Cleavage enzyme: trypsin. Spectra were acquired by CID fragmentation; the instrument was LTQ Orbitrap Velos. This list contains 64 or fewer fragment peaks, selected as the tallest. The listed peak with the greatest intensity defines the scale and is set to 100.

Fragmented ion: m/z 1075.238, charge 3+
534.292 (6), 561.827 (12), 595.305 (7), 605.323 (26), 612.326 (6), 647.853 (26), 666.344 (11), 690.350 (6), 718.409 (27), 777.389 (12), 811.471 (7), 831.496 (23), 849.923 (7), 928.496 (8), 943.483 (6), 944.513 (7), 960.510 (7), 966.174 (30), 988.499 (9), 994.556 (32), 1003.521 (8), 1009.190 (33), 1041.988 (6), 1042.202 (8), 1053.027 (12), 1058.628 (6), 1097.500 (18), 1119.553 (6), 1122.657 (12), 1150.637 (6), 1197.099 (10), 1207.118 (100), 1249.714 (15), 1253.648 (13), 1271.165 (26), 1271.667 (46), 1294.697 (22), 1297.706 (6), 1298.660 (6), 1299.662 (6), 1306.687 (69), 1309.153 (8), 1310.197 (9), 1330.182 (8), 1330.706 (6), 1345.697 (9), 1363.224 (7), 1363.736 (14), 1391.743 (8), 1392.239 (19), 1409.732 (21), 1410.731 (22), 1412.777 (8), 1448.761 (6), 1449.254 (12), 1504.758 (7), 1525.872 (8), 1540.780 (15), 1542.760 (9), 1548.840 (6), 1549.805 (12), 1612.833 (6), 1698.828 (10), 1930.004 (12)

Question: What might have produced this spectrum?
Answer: VVENGIAKPEIVYLSAMDGDKYIIAQASTK
Certainty: secure
Alternatives: none found

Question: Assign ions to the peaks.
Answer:
mz,ion
534.292,y5
605.323,y6 +A
718.409,y7 +I
831.496,y8 +I
994.556,y9 +Y
1122.657,y10 +K
561.827,y10^2
1294.697,y12 +GD
647.853,y12^2
1409.732,y13 +D
1540.780,y14 +M
1698.828,y16 +SA
849.923,y16^2
1207.118,y22^2
1271.165,y23^2 +K
1306.687,y24^2 +A
1363.224,y25^2 +I
1391.743,y26^2 +G
1448.761,y27^2 +N
966.174,y27^3
1009.190,y28^3 +E
612.326,b6
811.471,b8 +AK
1150.637,b11 +PEI
1249.714,b12 +V
1412.777,b13 +Y
1525.872,b14 +L
1930.004,b18
1197.099,b22^2
1253.648,b23^2 +I
1310.197,b24^2 +I
1345.697,b25^2 +A
1297.706,y24-H2O^2
1504.758,y28-NH3^2
595.305,b6-NH3
666.344,b7-NH3
1271.667,y23^2 13C
1363.736,y25^2 13C
1392.239,y26^2 13C
1410.731,y13 13C
1449.254,y27^2 13C